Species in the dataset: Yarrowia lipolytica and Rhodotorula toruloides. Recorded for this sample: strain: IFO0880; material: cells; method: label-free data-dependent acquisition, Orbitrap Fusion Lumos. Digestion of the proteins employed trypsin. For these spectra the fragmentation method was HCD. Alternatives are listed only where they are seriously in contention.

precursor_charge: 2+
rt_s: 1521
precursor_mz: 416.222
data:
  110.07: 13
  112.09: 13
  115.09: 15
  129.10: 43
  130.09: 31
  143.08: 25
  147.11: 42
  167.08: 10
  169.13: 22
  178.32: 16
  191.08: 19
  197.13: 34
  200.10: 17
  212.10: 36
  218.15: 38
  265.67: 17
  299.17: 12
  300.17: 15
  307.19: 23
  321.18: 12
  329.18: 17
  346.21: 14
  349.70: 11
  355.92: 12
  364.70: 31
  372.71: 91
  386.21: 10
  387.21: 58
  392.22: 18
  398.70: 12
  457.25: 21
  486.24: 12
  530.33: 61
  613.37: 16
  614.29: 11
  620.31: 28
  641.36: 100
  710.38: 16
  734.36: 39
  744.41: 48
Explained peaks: [(372.71, "y7++"), (530.33, "y5+"), (744.41, "y7+"), (129.10, "y1-H2O+"), (147.11, "y1+"), (218.15, "y2+"), (197.13, "internal T[Dehydrated]L"), (130.09, "y1-NH3+"), (307.19, "y6++"), (169.13, "internal T[Dehydrated]L-CO"), (191.08, "a2+"), (200.10, "internal AQ"), (265.67, "y5++"), (329.18, "y3-NH3+"), (613.37, "y6+"), (346.21, "y3+"), (486.24, "b5+"), (614.29, "b6+")]
Candidate peptides: {"SMT[Dehydrated]LAQAK": "90%"}
Modifications: dehydration on T3; Explained intensity: 52%; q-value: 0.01; Source protein: Proteasome subunit alpha type (FGENESH: predicted gene_12.150, A0A061ASZ8); Residues: 189-196; Species: Rhodotorula toruloides; Neutral mass: 830.429 Da; Order not shown by the fragments: L4-A5